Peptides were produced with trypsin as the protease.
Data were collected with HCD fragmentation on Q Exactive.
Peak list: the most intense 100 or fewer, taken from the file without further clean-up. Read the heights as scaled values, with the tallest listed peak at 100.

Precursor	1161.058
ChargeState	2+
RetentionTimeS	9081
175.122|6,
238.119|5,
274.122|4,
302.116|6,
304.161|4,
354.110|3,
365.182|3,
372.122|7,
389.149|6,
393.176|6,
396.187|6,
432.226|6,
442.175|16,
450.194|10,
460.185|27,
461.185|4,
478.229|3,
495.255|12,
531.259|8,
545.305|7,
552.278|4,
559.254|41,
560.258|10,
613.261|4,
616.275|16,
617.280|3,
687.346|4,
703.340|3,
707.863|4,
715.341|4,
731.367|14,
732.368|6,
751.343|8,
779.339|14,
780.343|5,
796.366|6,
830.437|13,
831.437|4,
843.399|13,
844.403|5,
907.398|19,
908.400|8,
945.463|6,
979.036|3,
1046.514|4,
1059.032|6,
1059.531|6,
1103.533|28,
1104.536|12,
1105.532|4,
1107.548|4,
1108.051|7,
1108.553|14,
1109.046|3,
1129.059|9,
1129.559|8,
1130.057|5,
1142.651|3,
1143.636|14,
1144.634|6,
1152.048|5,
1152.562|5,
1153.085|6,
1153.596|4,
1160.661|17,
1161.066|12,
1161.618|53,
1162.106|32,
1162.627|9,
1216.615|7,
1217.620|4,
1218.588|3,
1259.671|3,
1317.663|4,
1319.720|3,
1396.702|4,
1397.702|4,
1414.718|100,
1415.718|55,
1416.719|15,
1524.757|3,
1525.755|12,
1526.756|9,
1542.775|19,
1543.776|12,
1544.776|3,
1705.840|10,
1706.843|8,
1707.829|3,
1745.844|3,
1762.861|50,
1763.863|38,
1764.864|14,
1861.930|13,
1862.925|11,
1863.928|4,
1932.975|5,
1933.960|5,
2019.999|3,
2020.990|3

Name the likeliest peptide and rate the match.
[Carbamidomethyl]-M[Oxidation]PSAVGYQPTLGTDVGELQER
Confidence: 0.90

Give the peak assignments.
y13	1414.718
y13 isotope	1415.718
y16	1762.861
b5	559.254
y16 isotope	1763.863
y10	1103.533
b4	460.185
y14	1542.775
b8	907.398
b4-18	442.175
b6	616.275
y13 2nd isotope	1416.719
y16 2nd isotope	1764.864
y6	731.367
b7	779.339
y17	1861.930
y7	830.437
b8-64	843.399
y14-17	1525.755
b5-64	495.255
y14 isotope	1543.776
y10 isotope	1104.536
y17 isotope	1862.925
y15	1705.840
b5 isotope	560.258
p-64^2	1129.059
b15-64	1526.756
y15 isotope	1706.843
p-64^2 isotope	1129.559
a5	531.259
b8 isotope	908.400
a7	751.343
y4	545.305
y11	1216.615
y8	945.463
y20^2 isotope	1059.531
b3	389.149
b4-64	396.187
y6 isotope	732.368
b2	302.116
y20^2	1059.032
y18	1932.975
b8-64 isotope	844.403
b2-64	238.119
p-18^2	1152.048
b7 isotope	780.343
p-64^2 2nd isotope	1130.057
b7-64	715.341
y7 isotope	831.437
y11 isotope	1217.620
y12	1317.663
y17 2nd isotope	1863.928
b6-64	552.278
y13-18	1396.702
y9	1046.514
a2	274.122
y13-18 isotope	1397.702
y2	304.161
y10 2nd isotope	1105.532
b4 isotope	461.185
y13^2	707.863
y19	2019.999
y14 2nd isotope	1544.776
y14-18	1524.757
y19 isotope	2020.990
b6 isotope	617.280
y16-17	1745.844
b11	1218.588

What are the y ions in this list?
y2, y4, y6, y7, y8, y9, y10, y11, y12, y13, y14, y15, y16, y17, y18, y19 and y20.